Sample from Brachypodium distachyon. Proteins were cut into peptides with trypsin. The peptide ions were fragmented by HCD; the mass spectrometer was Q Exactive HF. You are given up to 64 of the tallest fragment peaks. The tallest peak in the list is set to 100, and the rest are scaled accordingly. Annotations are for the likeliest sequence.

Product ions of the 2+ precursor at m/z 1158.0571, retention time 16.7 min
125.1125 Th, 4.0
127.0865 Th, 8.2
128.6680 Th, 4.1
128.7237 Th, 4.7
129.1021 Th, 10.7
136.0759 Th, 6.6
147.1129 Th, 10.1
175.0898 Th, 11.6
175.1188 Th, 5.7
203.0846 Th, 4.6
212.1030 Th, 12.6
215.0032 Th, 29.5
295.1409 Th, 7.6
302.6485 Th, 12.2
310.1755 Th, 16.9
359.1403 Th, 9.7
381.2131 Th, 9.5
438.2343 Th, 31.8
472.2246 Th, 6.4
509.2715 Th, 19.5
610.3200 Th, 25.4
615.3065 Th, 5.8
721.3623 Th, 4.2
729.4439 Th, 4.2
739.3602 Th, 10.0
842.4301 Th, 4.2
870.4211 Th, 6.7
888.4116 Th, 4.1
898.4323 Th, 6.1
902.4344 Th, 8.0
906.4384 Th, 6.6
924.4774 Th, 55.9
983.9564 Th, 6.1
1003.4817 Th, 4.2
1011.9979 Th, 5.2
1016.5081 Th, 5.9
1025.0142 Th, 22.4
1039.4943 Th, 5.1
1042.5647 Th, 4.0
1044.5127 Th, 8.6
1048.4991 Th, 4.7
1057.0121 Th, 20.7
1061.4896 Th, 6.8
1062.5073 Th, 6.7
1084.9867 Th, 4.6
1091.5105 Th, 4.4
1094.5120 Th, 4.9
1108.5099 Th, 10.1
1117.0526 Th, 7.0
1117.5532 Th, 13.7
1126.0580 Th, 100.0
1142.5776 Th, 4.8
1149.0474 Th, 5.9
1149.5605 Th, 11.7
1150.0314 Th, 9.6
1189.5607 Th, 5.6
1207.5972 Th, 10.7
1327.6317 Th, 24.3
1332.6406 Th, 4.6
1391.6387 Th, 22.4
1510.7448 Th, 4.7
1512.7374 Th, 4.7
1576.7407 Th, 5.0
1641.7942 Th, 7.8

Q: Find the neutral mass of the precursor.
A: From (m/z − 1.00728) × 2 we get 2314.100 Da.

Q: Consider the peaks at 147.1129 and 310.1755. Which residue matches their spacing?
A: Difference 163.0626, in line with tyrosine (Y) (residue mass 163.0633).

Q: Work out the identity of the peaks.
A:
y_1 +K: 147.1129
y_2 +Y: 310.1755
y_3 +A: 381.2131
y_4 +G: 438.2343
y_5 +A: 509.2715
y_6 +T: 610.3200
y_7 +E: 739.3602
y_9 +GK: 924.4774
y_12 +PAD: 1207.5972
y_15 +MFR: 1641.7942
y_19^2+: 1057.0121
b_2 +AM: 203.0846
b_9: 1108.5099
b_14: 1576.7407
y_1-H2O: 129.1021
y_19-CH4SO^2+: 1025.0142
y_19-NH3^2+: 1048.4991
b_8-CH4SO: 888.4116
b_9-CH4SO: 1044.5127
b_12-CH4SO: 1327.6317
b_14-CH4SO: 1512.7374
a_2: 175.0898
parent-CH4SO^2+: 1126.0580
parent-H2O^2+: 1149.0474
int PN: 212.1030
int PNM(ox): 359.1403
int PNM(ox)L: 472.2246
immonium Y: 136.0759

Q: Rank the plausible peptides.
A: AMPNM(ox)LMFRPADGKETAGAYK [85%]; or AMPNMLM(ox)FRPADGKETAGAYK [15%]
Positional isomers that this scan does not fully resolve.